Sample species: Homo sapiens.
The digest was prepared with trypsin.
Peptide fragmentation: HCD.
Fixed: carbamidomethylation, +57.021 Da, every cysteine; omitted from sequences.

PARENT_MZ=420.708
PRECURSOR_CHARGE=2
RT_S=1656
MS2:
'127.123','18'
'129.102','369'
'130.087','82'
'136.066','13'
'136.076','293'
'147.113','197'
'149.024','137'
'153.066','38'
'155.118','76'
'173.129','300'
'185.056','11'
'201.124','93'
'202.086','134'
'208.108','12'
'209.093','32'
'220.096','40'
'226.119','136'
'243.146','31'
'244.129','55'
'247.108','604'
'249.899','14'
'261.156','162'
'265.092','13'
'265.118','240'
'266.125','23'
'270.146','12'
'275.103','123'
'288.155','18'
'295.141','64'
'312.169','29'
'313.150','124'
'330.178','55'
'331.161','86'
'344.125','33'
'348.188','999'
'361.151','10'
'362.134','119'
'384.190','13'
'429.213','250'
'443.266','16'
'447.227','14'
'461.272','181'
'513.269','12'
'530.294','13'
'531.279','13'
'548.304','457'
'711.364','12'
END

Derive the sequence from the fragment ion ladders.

The neutral mass of the precursor (m/z 420.708, 2+) is 839.401 Da.

The y ions, taken from the C-terminus, build up from water plus a proton (19.018):
y1 147.113: +128.095 = K
y2 261.156: +114.043 = N
y3 348.188: +87.032 = S
y4 461.272: +113.084 = L/I
y5 548.304: +87.032 = S
y6 711.364: +163.060 = Y
From the final y ion to the full peptide (MH+): 129.04 = E

Assigned peptide EYSISNK, theoretical mass 839.402 Da. Note that the steps do not separate L from I.

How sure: 99%
Assigned peaks:
mz,ion
129.10,y(1)-H2O
130.09,y(1)-NH3
136.08,immonium Y
147.11,y(1)
173.13,int. SI-CO
201.12,int. SI
243.15,y(2)-H2O
244.13,y(2)-NH3
261.16,y(2)
265.12,a(2)
270.15,int. SIS-H2O
275.10,b(2)-H2O
288.16,int. SIS
330.18,y(3)-H2O
331.16,y(3)-NH3
348.19,y(3)
362.13,b(3)-H2O
443.27,y(4)-H2O
461.27,y(4)
530.29,y(5)-H2O
531.28,y(5)-NH3
548.30,y(5)
711.36,y(6)